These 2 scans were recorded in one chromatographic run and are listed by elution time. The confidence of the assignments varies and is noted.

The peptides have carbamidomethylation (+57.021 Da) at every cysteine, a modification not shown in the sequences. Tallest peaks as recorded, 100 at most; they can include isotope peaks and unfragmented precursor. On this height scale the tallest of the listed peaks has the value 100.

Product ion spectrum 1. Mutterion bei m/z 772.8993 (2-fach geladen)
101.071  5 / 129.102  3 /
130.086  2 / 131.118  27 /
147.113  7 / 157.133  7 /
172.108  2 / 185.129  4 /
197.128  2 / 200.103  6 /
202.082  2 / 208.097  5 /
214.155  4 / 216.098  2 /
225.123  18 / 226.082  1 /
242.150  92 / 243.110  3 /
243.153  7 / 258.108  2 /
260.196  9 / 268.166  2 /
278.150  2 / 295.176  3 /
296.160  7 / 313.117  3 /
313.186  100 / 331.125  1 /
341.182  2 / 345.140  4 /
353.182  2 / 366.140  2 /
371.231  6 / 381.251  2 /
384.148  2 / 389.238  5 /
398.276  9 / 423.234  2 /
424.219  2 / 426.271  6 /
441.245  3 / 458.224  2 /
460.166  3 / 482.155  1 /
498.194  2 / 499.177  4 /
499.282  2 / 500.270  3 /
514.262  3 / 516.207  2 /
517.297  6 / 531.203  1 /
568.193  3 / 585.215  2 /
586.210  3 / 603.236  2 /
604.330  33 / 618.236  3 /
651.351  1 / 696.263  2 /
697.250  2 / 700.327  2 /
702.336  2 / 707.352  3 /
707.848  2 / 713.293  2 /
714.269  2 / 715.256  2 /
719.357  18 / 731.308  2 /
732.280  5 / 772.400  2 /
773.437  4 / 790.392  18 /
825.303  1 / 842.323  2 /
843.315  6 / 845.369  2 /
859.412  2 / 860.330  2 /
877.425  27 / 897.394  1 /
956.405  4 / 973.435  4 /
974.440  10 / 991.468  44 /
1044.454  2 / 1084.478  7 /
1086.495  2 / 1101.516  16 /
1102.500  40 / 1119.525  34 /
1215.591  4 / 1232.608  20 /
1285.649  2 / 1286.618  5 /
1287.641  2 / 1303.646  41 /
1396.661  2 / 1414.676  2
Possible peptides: unknown
Observed mass: 1543.784 Da

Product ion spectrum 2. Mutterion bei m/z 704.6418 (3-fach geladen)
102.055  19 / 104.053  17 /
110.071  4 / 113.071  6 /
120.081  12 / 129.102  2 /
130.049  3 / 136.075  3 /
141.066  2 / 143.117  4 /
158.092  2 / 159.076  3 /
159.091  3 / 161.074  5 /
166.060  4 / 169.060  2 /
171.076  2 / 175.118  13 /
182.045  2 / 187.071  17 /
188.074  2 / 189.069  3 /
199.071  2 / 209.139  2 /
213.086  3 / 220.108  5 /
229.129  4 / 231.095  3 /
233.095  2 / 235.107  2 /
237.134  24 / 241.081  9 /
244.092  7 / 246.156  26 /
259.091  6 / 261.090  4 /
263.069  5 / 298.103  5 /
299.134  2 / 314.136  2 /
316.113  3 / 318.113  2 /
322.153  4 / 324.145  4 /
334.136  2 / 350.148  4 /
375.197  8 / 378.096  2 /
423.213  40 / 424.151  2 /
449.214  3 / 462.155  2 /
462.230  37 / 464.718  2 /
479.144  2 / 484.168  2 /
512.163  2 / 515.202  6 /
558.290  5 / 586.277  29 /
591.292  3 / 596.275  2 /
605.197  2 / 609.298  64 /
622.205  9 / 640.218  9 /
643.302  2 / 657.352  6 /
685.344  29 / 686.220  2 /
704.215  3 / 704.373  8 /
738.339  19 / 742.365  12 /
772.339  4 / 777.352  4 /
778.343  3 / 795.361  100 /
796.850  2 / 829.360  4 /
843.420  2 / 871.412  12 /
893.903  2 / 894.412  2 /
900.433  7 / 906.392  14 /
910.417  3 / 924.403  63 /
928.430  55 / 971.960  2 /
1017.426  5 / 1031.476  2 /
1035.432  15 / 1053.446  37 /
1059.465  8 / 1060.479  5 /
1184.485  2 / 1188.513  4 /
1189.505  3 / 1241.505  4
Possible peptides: unidentified
Observed mass: 2110.904 Da

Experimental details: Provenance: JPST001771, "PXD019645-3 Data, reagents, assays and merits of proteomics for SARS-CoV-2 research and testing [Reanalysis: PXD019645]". Sample details: material: cells. Protease for the digest: trypsin. MS instrument: Orbitrap Fusion Lumos.